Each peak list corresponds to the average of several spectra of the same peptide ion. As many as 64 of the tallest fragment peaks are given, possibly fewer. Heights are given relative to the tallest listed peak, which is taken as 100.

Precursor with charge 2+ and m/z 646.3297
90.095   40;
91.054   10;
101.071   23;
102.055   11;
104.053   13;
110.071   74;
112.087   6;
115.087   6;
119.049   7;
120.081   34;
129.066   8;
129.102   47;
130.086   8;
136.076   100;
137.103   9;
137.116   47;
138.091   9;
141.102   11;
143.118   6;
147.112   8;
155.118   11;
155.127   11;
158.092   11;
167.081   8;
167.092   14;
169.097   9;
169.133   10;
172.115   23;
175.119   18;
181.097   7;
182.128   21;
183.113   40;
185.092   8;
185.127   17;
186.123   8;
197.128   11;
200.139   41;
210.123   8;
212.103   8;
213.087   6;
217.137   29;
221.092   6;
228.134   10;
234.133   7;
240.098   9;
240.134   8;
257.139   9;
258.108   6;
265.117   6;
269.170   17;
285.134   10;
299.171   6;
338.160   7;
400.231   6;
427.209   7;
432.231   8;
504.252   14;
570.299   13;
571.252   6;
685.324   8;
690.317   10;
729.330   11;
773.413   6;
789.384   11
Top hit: QVYGNANLYNK(+8.01) [probable]
Elemental formula: C51[13C]6H86N14[15N]2O18; Explained intensity: 28%
Ions assigned: 101.071 (a1) | 136.076 (imm Y) | 137.116 (y1-H2O) | 155.127 (y1) | 200.139 (a2) | 210.123 (b2-H2O) | 228.134 (b2) | 269.170 (y2) | 299.171 (int. ANL) | 432.231 (y3) | 729.330 (b7-H2O)

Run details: Sample organism: Escherichia coli. Fragmentation by HCD.